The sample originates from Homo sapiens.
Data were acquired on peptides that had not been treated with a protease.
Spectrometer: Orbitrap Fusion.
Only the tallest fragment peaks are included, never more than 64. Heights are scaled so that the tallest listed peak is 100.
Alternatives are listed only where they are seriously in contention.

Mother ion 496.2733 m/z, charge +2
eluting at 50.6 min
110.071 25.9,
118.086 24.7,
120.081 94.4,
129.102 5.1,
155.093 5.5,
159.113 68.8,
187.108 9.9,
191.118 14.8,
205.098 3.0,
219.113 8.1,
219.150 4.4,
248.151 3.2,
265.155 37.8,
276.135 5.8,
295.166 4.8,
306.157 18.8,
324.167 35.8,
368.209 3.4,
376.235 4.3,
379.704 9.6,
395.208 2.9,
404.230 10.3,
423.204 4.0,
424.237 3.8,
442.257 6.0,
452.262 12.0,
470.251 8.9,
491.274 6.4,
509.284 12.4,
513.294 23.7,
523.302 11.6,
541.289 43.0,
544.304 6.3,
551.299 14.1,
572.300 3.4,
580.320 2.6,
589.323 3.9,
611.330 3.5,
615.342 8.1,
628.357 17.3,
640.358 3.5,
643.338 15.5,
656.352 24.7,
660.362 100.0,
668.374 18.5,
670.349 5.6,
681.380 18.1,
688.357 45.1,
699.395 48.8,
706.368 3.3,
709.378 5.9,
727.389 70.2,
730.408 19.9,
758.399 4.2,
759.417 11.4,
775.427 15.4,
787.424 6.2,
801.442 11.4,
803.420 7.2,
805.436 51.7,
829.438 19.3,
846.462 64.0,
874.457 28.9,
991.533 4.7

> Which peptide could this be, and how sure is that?
SVHKGFAFV (0.99)

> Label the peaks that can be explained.
120.081 imm(F) | 727.389 b7 | 159.113 a2 | 846.462 a8 | 805.436 y7 | 699.395 a7 | 265.155 y2 | 324.167 b3 | 874.457 b8 | 110.071 imm(H) | 118.086 y1 | 656.352 b6 | 306.157 b3-H2O | 668.374 y6 | 628.357 a6 | 191.118 FA-CO internal | 509.284 b5 | 452.262 b4 | 404.230 KGFA internal | 187.108 b2 | 470.251 HKGF internal | 219.113 FA internal | 491.274 b5-H2O | 709.378 b7-H2O | 276.135 GFA internal | 991.533 precursor | 423.204 GFAF internal | 205.098 GF internal

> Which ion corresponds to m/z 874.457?
The ion b8 accounts for m/z 874.457: the first 8 residues (SVHKGFAF), charge 1+.

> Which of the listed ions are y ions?
y1, y2, y6 and y7.